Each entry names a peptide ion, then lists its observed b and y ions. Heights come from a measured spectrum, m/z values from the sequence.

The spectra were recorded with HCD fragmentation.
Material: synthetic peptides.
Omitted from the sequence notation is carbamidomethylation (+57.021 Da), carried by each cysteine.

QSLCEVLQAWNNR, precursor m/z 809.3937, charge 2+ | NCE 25
175.119 : 14 <y1>
216.098 : 17 <b2>
289.162 : 14 <y2>
329.182 : 19 <b3>
403.205 : 40 <y3>
489.213 : 5 <b4>
589.284 : 55 <y4>
618.255 : 14 <b5>
660.321 : 76 <y5>
717.324 : 14 <b6>
788.380 : 88 <y6>
830.408 : 7 <b7>
901.464 : 100 <y7>
958.466 : 5 <b8>
1000.532 : 33 <y8>
1029.503 : 7 <b9>
1129.575 : 26 <y9>
1289.606 : 26 <y10>

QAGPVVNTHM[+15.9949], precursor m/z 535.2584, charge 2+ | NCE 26
166.053 : 28 <y1>
200.103 : 40 <b2>
257.124 : 10 <b3>
303.112 : 15 <y2>
404.160 : 13 <y3>
407.200 : 31 <y7++>
435.711 : 35 <y8++>
452.735 : 3 <b9++>
453.246 : 4 <b5>
471.229 : 4 <y9++>
518.203 : 89 <y4>
552.314 : 2 <b6>
617.271 : 100 <y5>
716.340 : 17 <y6>
813.392 : 35 <y7>
870.414 : 72 <y8>
941.451 : 12 <y9>

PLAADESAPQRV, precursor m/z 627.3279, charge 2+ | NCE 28
211.144 : 40 <b2>
274.187 : 2 <y2>
282.181 : 32 <b3>
353.218 : 13 <b4>
402.246 : 1 <y3>
468.245 : 13 <b5>
499.299 : 31 <y4>
568.788 : 6 <b11++>
570.336 : 12 <y5>
578.801 : 2 <y11++>
597.288 : 5 <b6>
657.368 : 24 <y6>
684.320 : 4 <b7>
755.357 : 5 <b8>
786.410 : 24 <y7>
901.437 : 34 <y8>
972.474 : 44 <y9>
1043.512 : 100 <y10>
1156.596 : 18 <y11>

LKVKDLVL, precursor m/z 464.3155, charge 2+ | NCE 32
132.102 : 100 <y1>
231.170 : 19 <y2>
242.186 : 34 <b2>
341.255 : 18 <b3>
349.234 : 14 <b6++>
398.768 : 14 <b7++>
407.773 : 13 <y7++>
584.377 : 24 <b5>
587.376 : 18 <y5>
686.445 : 59 <y6>
697.461 : 47 <b6>
796.529 : 44 <b7>
814.540 : 20 <y7>

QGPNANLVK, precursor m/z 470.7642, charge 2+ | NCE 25
147.113 : 99 <y1>
186.087 : 19 <b2>
246.181 : 37 <y2>
359.265 : 15 <y3>
378.224 : 100 <y7++>
406.735 : 9 <y8++>
473.308 : 47 <y4>
544.345 : 56 <y5>
582.263 : 2 <b6>
658.388 : 16 <y6>
695.347 : 2 <b7>
755.441 : 52 <y7>
794.416 : 3 <b8>
812.462 : 18 <y8>

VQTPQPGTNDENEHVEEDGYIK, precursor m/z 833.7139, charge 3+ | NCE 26
228.134 : 26 <b2>
329.182 : 20 <b3>
480.282 : 5 <y4>
545.264 : 2 <y9++>
554.293 : 3 <b5>
731.328 : 2 <y12++>
788.842 : 2 <y13++>
845.863 : 2 <y14++>
853.394 : 3 <y7>
924.898 : 3 <y16++>
952.462 : 2 <y8>
973.424 : 100 <y17++>
1037.453 : 3 <y18++>
1085.980 : 63 <y19++>
1089.521 : 2 <y9>
1136.504 : 33 <y20++>
1945.841 : 2 <y17>

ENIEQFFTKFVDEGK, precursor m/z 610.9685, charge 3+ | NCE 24
204.134 : 7 <y2>
244.093 : 15 <b2>
333.177 : 9 <y3>
357.177 : 3 <b3>
411.721 : 6 <y7++>
448.204 : 8 <y4>
462.245 : 8 <y8++>
535.779 : 17 <y9++>
547.272 : 7 <y5>
609.314 : 40 <y10++>
673.343 : 56 <y11++>
694.341 : 11 <y6>
737.864 : 100 <y12++>
794.406 : 39 <y13++>
822.436 : 1 <y7>
851.428 : 5 <y14++>
923.483 : 3 <y8>
1070.552 : 2 <y9>
1217.620 : 1 <y10>

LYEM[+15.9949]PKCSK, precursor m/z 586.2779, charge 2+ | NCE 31
147.113 : 8 <y1>
234.145 : 10 <y2>
277.155 : 57 <b2>
383.683 : 12 <y6++>
394.175 : 23 <y3>
406.197 : 27 <b3>
448.204 : 33 <y7++>
522.270 : 8 <y4>
529.736 : 73 <y8++>
553.233 : 12 <b4>
619.323 : 100 <y5>
766.359 : 28 <y6>
895.401 : 75 <y7>
938.411 : 2 <b7>
1025.443 : 2 <b8>
1058.464 : 15 <y8>

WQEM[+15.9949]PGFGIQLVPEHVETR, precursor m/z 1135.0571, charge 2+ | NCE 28
175.119 : 2 <y1>
276.167 : 8 <y2>
315.145 : 8 <b2>
405.209 : 9 <y3>
444.188 : 9 <b3>
504.278 : 7 <y4>
591.223 : 15 <b4>
641.337 : 10 <y5>
839.949 : 11 <y15++>
867.432 : 100 <y7>
892.366 : 5 <b7>
913.467 : 7 <y16++>
966.500 : 14 <y8>
977.988 : 7 <y17++>
1062.471 : 7 <b9>
1079.584 : 10 <y9>
1207.643 : 13 <y10>
1303.614 : 1 <b11>
1320.727 : 1 <y11>
1377.749 : 10 <y12>
1402.682 : 8 <b12>
1678.891 : 7 <y15>

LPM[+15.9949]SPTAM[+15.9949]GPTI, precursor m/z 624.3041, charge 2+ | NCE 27
132.102 : 14 <y1>
211.144 : 3 <b2>
233.150 : 9 <y2>
330.202 : 40 <y3>
358.180 : 4 <b3>
387.224 : 32 <y4>
445.212 : 20 <b4>
534.259 : 20 <y5>
605.296 : 7 <y6>
643.312 : 17 <b6>
714.349 : 40 <b7>
803.397 : 8 <y8>
861.384 : 100 <b8>
890.429 : 9 <y9>
918.406 : 89 <b9>
1116.506 : 30 <b11>

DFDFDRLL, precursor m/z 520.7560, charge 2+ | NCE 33
132.102 : 7 <y1>
245.186 : 3 <y2>
263.103 : 27 <b2>
378.130 : 13 <b3>
401.287 : 12 <y3>
516.314 : 21 <y4>
663.382 : 46 <y5>
778.409 : 100 <y6>
796.326 : 5 <b6>
909.410 : 2 <b7>

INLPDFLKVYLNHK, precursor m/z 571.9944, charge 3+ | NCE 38
147.113 : 23 <y1>
228.134 : 100 <b2>
284.172 : 24 <y2>
341.218 : 5 <b3>
398.215 : 18 <y3>
451.266 : 4 <y7++>
511.299 : 12 <y4>
581.343 : 13 <y9++>
602.342 : 4 <b10++>
638.856 : 9 <y10++>
674.362 : 30 <y5>
687.382 : 38 <y11++>
743.924 : 5 <y12++>
773.430 : 39 <y6>
901.525 : 31 <y7>
1014.609 : 13 <y8>
1161.678 : 6 <y9>
1276.705 : 7 <y10>
1373.758 : 10 <y11>

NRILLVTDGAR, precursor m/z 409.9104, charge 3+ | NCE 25
175.119 : 6 <y1>
246.156 : 2 <y2>
260.130 : 11 <y5++>
271.151 : 2 <b2>
303.178 : 35 <y3>
305.705 : 2 <b5++>
309.664 : 3 <y6++>
384.235 : 11 <b3>
405.763 : 4 <b7++>
418.204 : 34 <y4>
497.319 : 43 <b4>
519.252 : 88 <y5>
610.404 : 100 <b5>
618.321 : 21 <y6>
709.472 : 26 <b6>
731.405 : 4 <y7>